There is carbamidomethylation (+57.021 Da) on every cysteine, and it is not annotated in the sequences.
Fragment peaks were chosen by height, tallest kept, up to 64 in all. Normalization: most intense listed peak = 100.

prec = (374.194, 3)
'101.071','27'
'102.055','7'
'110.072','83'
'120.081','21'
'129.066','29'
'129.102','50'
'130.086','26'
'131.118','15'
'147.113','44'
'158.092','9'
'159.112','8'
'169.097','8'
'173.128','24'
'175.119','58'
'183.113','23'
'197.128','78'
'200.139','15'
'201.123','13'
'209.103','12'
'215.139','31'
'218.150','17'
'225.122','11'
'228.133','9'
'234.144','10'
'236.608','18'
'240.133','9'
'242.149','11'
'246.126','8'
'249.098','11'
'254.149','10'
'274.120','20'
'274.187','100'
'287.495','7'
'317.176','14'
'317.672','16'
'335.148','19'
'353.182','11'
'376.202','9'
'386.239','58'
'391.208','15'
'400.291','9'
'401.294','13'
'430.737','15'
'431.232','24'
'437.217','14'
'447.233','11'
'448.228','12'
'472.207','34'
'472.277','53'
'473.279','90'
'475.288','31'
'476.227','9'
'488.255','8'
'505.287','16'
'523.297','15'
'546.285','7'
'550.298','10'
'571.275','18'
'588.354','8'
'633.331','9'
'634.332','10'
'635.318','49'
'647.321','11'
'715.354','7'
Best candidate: HAS[+27.9949]ILVHCR
ID confidence: more likely than not
Fragment ions: 110.072 (Imm-H) | 175.119 (y1) | 472.207 (y3) | 335.148 (y2) | 236.608 (y3 2+) | 571.275 (y4) | 437.217 (b4) | 448.228 (y7-NH3 2+) | 209.103 (b2) | 550.298 (b5) | 158.092 (y1-NH3)

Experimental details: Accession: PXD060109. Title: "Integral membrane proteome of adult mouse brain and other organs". Species: Mus musculus. Conditions of this sample: genotype: wild type; material: spleen; extract: integral membrane fraction (carbonate-extracted); time: adult. The enzyme used for digestion was trypsin.